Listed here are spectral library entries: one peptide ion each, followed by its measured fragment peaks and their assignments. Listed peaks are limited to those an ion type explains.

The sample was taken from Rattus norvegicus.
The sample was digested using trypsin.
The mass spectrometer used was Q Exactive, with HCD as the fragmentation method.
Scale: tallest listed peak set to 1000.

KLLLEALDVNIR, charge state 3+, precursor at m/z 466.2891
[
157.133 <78> <internal-AL-CO>
158.092 <34> <y1-NH3>
175.119 <204> <y1>
185.129 <49> <internal-AL>
187.108 <143> <internal-DV-CO>
199.181 <67> <internal-LL-CO>
200.140 <69> <internal-NI-CO>
215.103 <36> <internal-DV>
227.176 <85> <internal-LL>
228.135 <34> <internal-NI>
229.118 <62> <internal-LD>
243.135 <50> <internal-LE>
271.176 <39> <y2-NH3>
288.203 <89> <y2>
314.171 <46> <internal-LEA>
329.147 <52> <internal-DVN>
355.269 <67> <b3>
356.218 <49> <internal-LLE>
385.218 <82> <y3-NH3>
402.246 <371> <y3>
427.254 <70> <internal-LLEA>
468.356 <123> <b4>
501.313 <443> <y4>
597.397 <197> <b5>
599.315 <34> <y5-NH3>
616.340 <1000> <y5>
640.440 <59> <a6>
650.422 <49> <b6-H2O>
668.434 <376> <b6>
729.425 <136> <y6>
781.517 <40> <b7>
800.460 <62> <y7>
896.549 <80> <b8>
]
Assignment confidence: 99%

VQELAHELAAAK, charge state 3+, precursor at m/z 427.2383
[
147.113 <1000> <y1>
211.109 <251> <b2-NH3>
218.150 <348> <y2>
228.135 <308> <b2>
360.223 <230> <y4>
370.209 <301> <y7^2>
473.315 <351> <y5>
517.783 <158> <y10-H2O^2>
582.306 <331> <y11-NH3^2>
739.412 <301> <y7>
810.442 <258> <y8>
]
Assignment confidence: 99%

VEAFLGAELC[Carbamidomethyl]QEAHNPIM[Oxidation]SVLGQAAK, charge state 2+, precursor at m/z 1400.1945
[
229.118 <181> <b2>
289.187 <312> <y3>
300.155 <353> <b3>
417.245 <142> <y4>
419.230 <133> <a4>
447.224 <240> <b4>
474.267 <827> <y5>
587.352 <615> <y6>
688.366 <143> <b7>
773.452 <325> <y8>
817.409 <272> <b8>
856.488 <164> <y9-CH4SO>
920.490 <203> <y9>
930.493 <145> <b9>
1066.627 <442> <y11-CH4SO>
1120.548 <181> <y21^2>
1130.625 <731> <y11>
1180.668 <246> <y12-CH4SO>
1244.669 <434> <y12>
1317.733 <155> <y13-CH4SO>
1347.628 <146> <b12>
1368.188 <1000> <precursor-CH4SO^2>
1381.730 <279> <y13>
1391.674 <295> <precursor-NH3^2>
1452.764 <256> <y14>
1555.721 <348> <b14>
1669.764 <762> <b15>
1869.898 <212> <y17>
1879.911 <229> <b17>
1982.979 <134> <y18>
]
Assignment confidence: 99%

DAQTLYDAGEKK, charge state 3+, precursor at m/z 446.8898
[
147.113 <1000> <y1>
159.076 <179> <a2>
169.060 <76> <b2-H2O>
187.071 <370> <b2>
258.145 <96> <y5-NH3^2>
275.208 <45> <y2>
532.308 <90> <y5>
647.334 <94> <y6>
810.401 <102> <y7>
]
Assignment confidence: 99%